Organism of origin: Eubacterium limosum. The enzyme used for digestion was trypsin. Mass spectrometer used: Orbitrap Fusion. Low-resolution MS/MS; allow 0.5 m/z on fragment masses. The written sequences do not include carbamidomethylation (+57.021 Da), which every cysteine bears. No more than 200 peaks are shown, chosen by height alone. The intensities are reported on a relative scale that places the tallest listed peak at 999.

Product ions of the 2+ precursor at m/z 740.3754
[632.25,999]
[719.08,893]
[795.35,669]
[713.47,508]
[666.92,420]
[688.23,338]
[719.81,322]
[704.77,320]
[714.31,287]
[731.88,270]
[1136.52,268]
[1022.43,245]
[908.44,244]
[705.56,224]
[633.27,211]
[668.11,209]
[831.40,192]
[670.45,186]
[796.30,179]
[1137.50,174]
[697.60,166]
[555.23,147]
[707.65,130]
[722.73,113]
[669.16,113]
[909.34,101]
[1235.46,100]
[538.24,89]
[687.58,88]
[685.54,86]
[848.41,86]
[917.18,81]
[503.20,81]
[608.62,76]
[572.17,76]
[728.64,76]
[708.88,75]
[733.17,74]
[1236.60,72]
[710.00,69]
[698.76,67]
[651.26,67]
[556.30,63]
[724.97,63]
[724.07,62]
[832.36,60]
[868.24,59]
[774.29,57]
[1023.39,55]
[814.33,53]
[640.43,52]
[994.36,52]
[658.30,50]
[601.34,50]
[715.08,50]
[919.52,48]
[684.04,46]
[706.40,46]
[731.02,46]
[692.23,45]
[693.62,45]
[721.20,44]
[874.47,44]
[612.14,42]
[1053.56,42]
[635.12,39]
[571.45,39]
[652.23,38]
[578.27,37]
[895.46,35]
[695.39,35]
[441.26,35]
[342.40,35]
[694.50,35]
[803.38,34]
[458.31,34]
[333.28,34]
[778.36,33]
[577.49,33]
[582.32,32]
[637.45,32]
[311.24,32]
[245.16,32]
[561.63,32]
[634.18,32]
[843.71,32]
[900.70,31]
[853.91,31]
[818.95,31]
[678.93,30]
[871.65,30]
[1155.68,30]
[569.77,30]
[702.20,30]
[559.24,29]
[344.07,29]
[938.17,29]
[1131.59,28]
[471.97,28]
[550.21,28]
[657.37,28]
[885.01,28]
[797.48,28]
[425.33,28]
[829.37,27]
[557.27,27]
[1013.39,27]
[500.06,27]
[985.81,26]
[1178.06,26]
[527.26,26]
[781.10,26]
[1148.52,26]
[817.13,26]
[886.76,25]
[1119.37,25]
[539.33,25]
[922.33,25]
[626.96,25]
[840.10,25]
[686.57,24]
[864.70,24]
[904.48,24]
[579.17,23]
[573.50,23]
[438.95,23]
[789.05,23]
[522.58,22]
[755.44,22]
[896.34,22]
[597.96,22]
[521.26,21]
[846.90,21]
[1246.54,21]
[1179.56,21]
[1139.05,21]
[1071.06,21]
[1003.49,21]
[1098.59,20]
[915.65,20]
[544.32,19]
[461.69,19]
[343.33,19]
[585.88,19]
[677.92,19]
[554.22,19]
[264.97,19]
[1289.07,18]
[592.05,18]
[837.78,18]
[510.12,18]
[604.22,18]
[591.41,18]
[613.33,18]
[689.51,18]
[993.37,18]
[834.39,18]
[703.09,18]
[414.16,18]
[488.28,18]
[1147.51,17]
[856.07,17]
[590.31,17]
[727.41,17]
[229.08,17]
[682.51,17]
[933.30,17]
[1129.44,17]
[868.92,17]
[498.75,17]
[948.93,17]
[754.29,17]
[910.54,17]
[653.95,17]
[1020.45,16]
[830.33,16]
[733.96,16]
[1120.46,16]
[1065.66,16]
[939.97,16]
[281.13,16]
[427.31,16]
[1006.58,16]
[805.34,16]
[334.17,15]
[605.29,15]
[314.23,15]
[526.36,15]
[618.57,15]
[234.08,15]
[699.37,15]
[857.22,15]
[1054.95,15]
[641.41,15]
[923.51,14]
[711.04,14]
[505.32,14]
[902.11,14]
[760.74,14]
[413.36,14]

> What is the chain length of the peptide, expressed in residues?
It contains 13 residues.

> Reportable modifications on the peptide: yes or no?
No.

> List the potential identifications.
FPVNNLYPMASAR
Confidence: 0.99

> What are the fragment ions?
  632.25 y6
  795.35 y7
  908.44 y8
  1022.43 y9
  1136.52 y10
  1235.46 y11
  666.92 y12^2
  245.16 b2
  344.07 b3
  458.31 b4
  572.17 b5
  848.41 b7
  778.36 y7-17
  441.26 b4-17
  555.23 b5-17
  831.40 b7-17
  556.30 b5-17+i
  633.27 y6+i
  796.30 y7+i
  832.36 b7-17+i
  909.34 y8+i
  1023.39 y9+i
  1137.50 y10+i
  1236.60 y11+i

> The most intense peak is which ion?
Ion: y6. m/z: 632.25. Corresponds to the last 6 residues (PMASAR), charge 1+.

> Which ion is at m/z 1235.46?
The peak at m/z 1235.46 comes from y11, that is, the last 11 residues (VNNLYPMASAR), charge 1+.

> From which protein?
Aspartate-semialdehyde dehydrogenase (asd, A0ABT5UM82), residues 28 to 40.

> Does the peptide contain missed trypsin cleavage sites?
No missed cleavages.